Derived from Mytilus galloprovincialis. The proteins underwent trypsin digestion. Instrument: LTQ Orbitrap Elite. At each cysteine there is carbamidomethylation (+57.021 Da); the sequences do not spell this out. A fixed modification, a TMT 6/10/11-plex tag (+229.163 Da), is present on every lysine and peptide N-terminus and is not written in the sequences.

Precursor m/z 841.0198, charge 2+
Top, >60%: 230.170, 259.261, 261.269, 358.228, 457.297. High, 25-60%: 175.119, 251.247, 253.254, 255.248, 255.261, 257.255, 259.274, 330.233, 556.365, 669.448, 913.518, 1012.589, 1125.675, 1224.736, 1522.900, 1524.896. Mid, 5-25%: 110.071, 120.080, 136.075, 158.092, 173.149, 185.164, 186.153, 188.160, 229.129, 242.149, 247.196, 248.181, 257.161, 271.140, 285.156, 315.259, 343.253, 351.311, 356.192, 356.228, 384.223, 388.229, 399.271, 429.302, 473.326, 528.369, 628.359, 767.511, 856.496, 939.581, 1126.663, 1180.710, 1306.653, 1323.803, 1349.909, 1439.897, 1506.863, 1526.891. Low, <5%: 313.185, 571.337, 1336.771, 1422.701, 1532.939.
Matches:
1) QVVIVGGGIAGLAAAR [99%]
Modifications: only the fixed ones; Molecular formula: C72[13C]4H134N21[15N]O20; Monoisotopic mass: 1680.0249 Da; Precursor mass error: +0.1 ppm; Intensity explained: 47%; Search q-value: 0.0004; Protein match: Amine oxidase domain-containing protein (MGAL_10B047620, A0A8B6EDY4); Protein positions: 32-47; Order taken from the database: I9-L12
Marked peaks:
y1-NH3: 158.092
y1: 175.119
y2-NH3: 229.129
cleaved tag: 230.170
internal-GIA: 242.149
internal-VGGG: 271.140
internal-GGGI: 285.156
internal-AGLA: 313.185
a1: 330.233
b1: 358.228
y4: 388.229
a2: 429.302
b2: 457.297
a3: 528.369
b3: 556.365
b4: 669.448
y10: 856.496
y11: 913.518
b8: 939.581
y12: 1012.589
y13: 1125.675
y14: 1224.736
y15: 1323.803